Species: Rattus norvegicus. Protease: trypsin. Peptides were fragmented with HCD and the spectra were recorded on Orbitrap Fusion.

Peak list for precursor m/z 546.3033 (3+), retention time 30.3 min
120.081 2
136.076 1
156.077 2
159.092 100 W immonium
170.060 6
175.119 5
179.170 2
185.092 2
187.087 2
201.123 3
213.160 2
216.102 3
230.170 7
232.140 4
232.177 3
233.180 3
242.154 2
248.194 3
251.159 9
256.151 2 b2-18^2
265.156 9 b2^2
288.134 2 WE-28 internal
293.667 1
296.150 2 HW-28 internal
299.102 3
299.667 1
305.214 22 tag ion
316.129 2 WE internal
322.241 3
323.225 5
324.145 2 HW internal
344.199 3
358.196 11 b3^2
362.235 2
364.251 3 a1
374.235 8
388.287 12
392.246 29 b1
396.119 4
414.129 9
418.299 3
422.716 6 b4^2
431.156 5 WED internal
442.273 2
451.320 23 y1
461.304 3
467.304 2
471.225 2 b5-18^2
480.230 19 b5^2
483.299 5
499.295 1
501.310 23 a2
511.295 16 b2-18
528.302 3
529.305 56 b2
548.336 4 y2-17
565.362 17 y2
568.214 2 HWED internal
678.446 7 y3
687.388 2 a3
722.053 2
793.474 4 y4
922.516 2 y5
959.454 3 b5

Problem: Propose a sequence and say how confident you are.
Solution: [TMTpro]-SHWEDLNK[TMTpro] 99%

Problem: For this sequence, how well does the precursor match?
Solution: Calculated m/z 546.3028 implies an error of +0.9 ppm.

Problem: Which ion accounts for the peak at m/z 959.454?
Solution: The identity of the m/z 959.454 peak is b5: the first 5 residues (SHWED), charge 1+.

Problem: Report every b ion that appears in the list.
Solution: b1, b2, b3, b4 and b5.

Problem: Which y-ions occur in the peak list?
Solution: y1, y2, y3, y4 and y5.